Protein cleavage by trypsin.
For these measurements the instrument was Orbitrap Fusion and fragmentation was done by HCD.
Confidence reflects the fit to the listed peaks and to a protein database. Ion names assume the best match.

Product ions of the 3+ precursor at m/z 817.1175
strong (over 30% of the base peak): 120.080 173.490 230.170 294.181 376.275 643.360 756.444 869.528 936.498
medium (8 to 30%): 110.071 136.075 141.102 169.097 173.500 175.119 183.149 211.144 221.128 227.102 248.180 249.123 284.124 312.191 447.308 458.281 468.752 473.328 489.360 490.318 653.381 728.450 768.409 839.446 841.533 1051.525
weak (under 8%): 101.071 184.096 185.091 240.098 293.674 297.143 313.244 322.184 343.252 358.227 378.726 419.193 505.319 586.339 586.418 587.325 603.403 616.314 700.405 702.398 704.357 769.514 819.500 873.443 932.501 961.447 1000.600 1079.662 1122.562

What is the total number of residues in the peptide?
The peptide is 17 residues long.

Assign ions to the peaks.
101.071 -> immonium Q; 120.080 -> immonium F; 136.075 -> immonium Y; 141.102 -> internal PA-CO; 169.097 -> internal PA; 183.149 -> internal LP-CO; 211.144 -> internal LP; 221.128 -> internal TF-CO; 230.170 -> whole tag; 249.123 -> internal TF; 284.124 -> internal ADP; 293.674 -> b2++; 294.181 -> internal PLT-H2O; 312.191 -> internal PLT; 322.184 -> b3++; 376.275 -> y1; 378.726 -> b4++; 458.281 -> b1; 468.752 -> y6++; 490.318 -> y2; 586.339 -> b2; 643.360 -> b3; 653.381 -> y3; 728.450 -> a4; 756.444 -> b4; 768.409 -> y4; 839.446 -> y5; 841.533 -> a5; 869.528 -> b5; 932.501 -> y15++; 936.498 -> y6; 1051.525 -> y7; 1079.662 -> b7; 1122.562 -> y8

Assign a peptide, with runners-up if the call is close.
(tmt)-K(succ)QGLLPLTFADPADYNK(tmt)
Certainty: probable
Lower-ranked matches: n/a

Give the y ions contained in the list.
y1, y2, y3, y4, y5, y6, y7, y8 and y15.

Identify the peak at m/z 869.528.
The ion b5 gives the peak at m/z 869.528; it corresponds to the first 5 residues (KQGLL), charge 1+.

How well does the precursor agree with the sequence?
Computed m/z 817.1175, giving 0.0 ppm error.